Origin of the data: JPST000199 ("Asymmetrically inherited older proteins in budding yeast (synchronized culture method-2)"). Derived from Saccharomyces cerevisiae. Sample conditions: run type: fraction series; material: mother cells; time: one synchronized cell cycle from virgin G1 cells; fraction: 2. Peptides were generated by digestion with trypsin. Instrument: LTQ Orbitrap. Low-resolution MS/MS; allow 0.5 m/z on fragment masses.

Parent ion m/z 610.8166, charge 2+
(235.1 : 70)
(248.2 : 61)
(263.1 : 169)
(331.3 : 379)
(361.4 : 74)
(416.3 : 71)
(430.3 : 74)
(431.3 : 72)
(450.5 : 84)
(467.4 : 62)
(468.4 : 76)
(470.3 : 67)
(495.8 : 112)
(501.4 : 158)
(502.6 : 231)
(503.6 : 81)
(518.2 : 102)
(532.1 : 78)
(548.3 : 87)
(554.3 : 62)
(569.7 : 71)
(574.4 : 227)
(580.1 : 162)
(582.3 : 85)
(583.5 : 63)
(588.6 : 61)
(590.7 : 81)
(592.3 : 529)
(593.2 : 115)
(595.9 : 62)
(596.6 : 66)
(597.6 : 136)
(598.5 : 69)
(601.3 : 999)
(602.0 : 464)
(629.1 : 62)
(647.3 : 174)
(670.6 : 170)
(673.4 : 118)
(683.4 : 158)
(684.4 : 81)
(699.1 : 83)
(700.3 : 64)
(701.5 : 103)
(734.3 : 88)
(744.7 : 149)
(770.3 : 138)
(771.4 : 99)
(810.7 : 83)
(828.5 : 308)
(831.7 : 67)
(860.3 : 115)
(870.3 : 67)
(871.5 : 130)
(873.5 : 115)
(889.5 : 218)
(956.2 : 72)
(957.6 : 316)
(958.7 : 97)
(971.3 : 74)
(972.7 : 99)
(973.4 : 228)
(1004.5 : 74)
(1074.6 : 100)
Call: DTMEAVNVITK
Chance of being right: 0.99
Modifications: none
Chemical formula: C51H89N13O19S
Precursor error: +5.6 ppm
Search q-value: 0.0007
Protein match: Multisubstrate pseudouridine synthase 7 (PUS7, Q08647)
Protein's organism: Saccharomyces cerevisiae
Order not fixed by the main ion series: D1-T2, E4-A5, N7-V8
Marked peaks:
mz,ion
248.2,y2+
361.4,y3+
548.3,b5+
574.4,y5+
602.0,parent-H2O++
647.3,b6+
673.4,y6+
860.3,b8+
873.5,y8+
973.4,b9+
1004.5,y9+
1074.6,b10+